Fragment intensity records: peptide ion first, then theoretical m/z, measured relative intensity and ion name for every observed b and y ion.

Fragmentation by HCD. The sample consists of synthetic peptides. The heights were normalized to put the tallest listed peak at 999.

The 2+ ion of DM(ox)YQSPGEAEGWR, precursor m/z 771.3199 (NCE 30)
175.1190 55 y1
263.0696 557 b2
361.1983 12 y2
418.2197 130 y3
426.1329 186 b3
451.2118 41 y8^2
494.7278 11 y9^2
547.2623 52 y4
554.1915 64 b4
618.2994 123 y5
641.2236 105 b5
747.3420 15 y6
804.3635 71 y7
901.4163 999 y8
988.4483 710 y9
1116.5068 197 y10
1279.5702 211 y11

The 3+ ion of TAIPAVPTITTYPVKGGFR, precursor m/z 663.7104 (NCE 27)
173.0921 339 b2
175.1190 62 y1
286.1761 151 b3
322.1874 14 y2
380.7269 19 y7^2
436.2303 19 y4
563.3062 28 y10^2
670.3721 51 y12^2
718.8984 999 y13^2
760.4464 83 y7
768.4327 125 y14^2
803.9512 73 y15^2
852.4776 907 y16^2
909.0197 38 y17^2
1125.6051 53 y10
1436.7897 71 y13

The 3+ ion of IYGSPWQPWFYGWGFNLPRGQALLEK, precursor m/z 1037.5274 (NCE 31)
147.1128 153 y1
276.1554 160 y2
277.1547 476 b2
334.1761 283 b3
389.2395 148 y3
421.2082 134 b4
502.3235 95 y4
506.3009 39 y9^2
518.2609 42 b5
573.3607 98 y5
704.3402 94 b6
721.9094 89 y13^2
758.4407 43 y7
814.9490 44 y14^2
832.3988 175 b7
843.4597 176 y15^2
924.9914 263 y16^2
998.5256 244 y17^2
1011.5945 298 y9
1091.5653 79 y18^2
1124.6786 70 y10
1140.0917 999 y19^2
1238.7216 80 y11
1345.6870 63 y22^2
1385.7899 54 y12
1417.7137 41 y24^2
1442.8114 164 y13
1628.8907 50 y14
1685.9122 126 y15
1848.9756 49 y16

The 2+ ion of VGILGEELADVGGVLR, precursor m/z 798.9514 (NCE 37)
157.0972 110 b2
175.1190 258 y1
270.1812 622 b3
288.2030 73 y2
383.2653 27 b4
387.2714 27 y3
440.2867 11 b5
444.2929 75 y4
450.2691 3 y9^2
501.3144 321 y5
569.3293 16 b6
600.3828 999 y6
664.3644 2 y13^2
698.3719 46 b7
715.4097 286 y7
786.4468 437 y8
811.4560 2 b8
899.5309 338 y9
1028.5735 300 y10
1157.6161 150 y11
1214.6376 734 y12
1309.6998 10 b14
1327.7216 196 y13
1440.8057 6 y14
1497.8271 13 y15

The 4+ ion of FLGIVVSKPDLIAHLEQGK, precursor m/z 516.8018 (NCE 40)
147.1128 325 y1
204.1343 312 y2
261.1598 554 b2
299.1714 41 y8^3
318.1812 360 b3
332.1928 262 y3
356.1928 276 y6^2
391.7114 121 y7^2
448.2534 56 y8^2
461.2354 363 y4
479.2683 52 y13^3
504.7955 162 y9^2
512.2911 92 y14^3
545.3139 148 y15^3
562.3090 49 y10^2
574.3195 483 y5
610.8353 999 y11^2
674.8828 247 y12^2
711.3784 632 y6
718.3988 304 y13^2
767.9330 196 y14^2
782.4155 708 y7
817.4672 111 y15^2
895.4996 244 y8
1008.5837 127 y9
1123.6106 120 y10
1220.6633 811 y11

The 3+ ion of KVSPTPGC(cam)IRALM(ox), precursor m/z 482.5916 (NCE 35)
166.0532 999 y1
228.1707 106 b2
279.1373 78 y2
315.2027 307 b3
334.1923 30 b7^2
350.1744 27 y3
390.1988 38 y6^2
412.2554 107 b4
467.2359 642 y8^2
506.2755 291 y4
513.3031 651 b5
548.8002 59 b10^2
584.3188 148 b11^2
619.3596 365 y5
640.8608 109 b12^2
667.3774 89 b7
779.3903 266 y6
827.4080 53 b8
836.4117 443 y7
933.4645 293 y8

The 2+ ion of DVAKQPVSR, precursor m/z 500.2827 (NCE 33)
175.1190 67 y1
215.1026 295 b2
262.1510 37 y2
286.1397 61 b3
357.7165 150 y6^2
361.2194 20 y3
393.2350 227 y7^2
414.2347 32 b4
442.7693 90 y8^2
458.2722 999 y4
542.2933 134 b5
586.3307 673 y5
714.4257 304 y6
785.4628 482 y7

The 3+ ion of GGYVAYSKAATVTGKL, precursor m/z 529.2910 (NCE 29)
115.0502 33 b2
132.1019 217 y1
259.1708 11 y5^2
260.1969 84 y2
278.1135 557 b3
317.2183 117 y3
377.1819 100 b4
418.2660 235 y4
444.7793 65 y9^2
448.2191 59 b5
449.2269 26 b9^2
488.2953 189 y10^2
517.3344 95 y5
569.8270 381 y11^2
605.3455 999 y12^2
611.2824 17 b6
618.3821 121 y6
654.8797 469 y13^2
663.8381 32 b14^2
689.4192 75 y7
727.8856 38 b15^2
736.4114 79 y14^2
760.4564 131 y8
888.5513 34 y9
897.4465 34 b9
968.4836 25 b10
975.5833 55 y10
1069.5312 19 b11
1138.6466 16 y11

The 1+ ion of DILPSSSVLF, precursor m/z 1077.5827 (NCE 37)
166.0863 68 y1
229.1183 999 b2
279.1703 190 y2
342.2024 232 b3
439.2551 30 b4
526.2871 68 b5
700.3512 44 b7
736.3876 74 y7
799.4196 32 b8

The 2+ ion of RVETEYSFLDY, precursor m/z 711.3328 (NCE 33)
182.0812 999 y1
297.1081 534 y2
385.2194 145 b3
486.2671 97 b4
615.3097 307 b5
778.3730 273 b6
865.4050 610 b7
1012.4734 939 b8
1125.5575 293 b9
1240.5845 485 b10